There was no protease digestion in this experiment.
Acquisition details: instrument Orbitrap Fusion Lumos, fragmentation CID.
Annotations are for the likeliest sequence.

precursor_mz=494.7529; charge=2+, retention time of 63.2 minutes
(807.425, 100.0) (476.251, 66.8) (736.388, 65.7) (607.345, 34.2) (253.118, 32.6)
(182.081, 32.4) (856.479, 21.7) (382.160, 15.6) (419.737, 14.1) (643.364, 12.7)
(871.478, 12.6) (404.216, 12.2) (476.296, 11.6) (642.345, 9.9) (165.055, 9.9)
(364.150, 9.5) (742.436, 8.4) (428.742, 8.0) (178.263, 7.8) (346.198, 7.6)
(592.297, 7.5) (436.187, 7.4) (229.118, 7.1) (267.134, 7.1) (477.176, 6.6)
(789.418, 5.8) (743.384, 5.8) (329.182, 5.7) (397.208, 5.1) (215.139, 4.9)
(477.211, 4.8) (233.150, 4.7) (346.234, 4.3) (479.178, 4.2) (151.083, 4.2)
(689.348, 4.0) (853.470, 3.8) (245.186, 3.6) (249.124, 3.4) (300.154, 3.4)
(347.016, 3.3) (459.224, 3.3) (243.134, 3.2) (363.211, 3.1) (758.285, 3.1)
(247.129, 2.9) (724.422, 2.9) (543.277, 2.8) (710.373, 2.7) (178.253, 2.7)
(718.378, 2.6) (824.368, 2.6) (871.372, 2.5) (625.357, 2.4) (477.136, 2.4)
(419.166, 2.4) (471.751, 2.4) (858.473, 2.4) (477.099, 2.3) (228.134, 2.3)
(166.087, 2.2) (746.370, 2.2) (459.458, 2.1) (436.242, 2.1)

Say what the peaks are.
ion	m/z
y_1	182.08
a_2	215.14
b_2	243.13
y_2	253.12
b_3	300.15
y_3-H2O	364.15
y_3	382.16
b_4	397.21
b_5-H2O	476.25
y_5	592.30
b_6	607.35
y_6	689.35
b_7-H2O	718.38
b_7	736.39
y_7	746.37
b_8-H2O	789.42
b_8	807.43

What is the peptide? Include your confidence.
  LEGPPLEAY (prob. 99%)